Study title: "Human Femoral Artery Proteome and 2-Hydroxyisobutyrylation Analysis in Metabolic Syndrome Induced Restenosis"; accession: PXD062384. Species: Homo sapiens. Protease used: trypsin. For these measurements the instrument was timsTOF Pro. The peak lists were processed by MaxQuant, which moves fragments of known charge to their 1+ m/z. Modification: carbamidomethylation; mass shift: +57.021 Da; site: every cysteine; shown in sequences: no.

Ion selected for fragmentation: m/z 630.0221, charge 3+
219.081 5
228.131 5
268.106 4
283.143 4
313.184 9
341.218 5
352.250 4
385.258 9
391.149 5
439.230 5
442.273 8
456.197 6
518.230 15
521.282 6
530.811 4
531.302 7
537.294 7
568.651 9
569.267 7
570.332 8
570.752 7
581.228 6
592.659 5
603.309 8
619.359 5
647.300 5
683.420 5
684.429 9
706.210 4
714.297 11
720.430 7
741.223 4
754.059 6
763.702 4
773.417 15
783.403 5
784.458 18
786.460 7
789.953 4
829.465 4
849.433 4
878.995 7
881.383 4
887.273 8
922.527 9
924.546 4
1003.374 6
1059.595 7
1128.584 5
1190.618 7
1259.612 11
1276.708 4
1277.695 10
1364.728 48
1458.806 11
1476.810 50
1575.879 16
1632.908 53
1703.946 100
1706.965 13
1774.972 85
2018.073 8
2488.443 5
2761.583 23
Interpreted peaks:
mz,ion
313.184,b(4)
341.218,AGVL internal
442.273,y(4)
521.282,y(9)-NH3++
568.651,y(16)+++
570.332,y(5)
683.420,b(8)
784.458,y(7)
878.995,y(17)-H2O++
1276.708,y(11)
1458.806,y(13)-H2O
1476.810,y(13)
1575.879,y(14)
1632.908,y(15)
1703.946,y(16)
1774.972,y(17)
Best match: LAAGVLSAFHHTLQLGPR (99%)
PTMs: none | Calculated monoisotopic mass: 1887.0479 Da | Matched intensity: 51% | Cleavages seen: 10 of 17 | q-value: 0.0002 | From protein: Interleukin-17D (IL17D, Q8TAD2) | Position in protein: 46-63 | Organism: Homo sapiens | Precursor neutral mass: 1887.044 Da | Order not shown by the fragments: L6-S7, F9-H11, T12-L13, L15-R18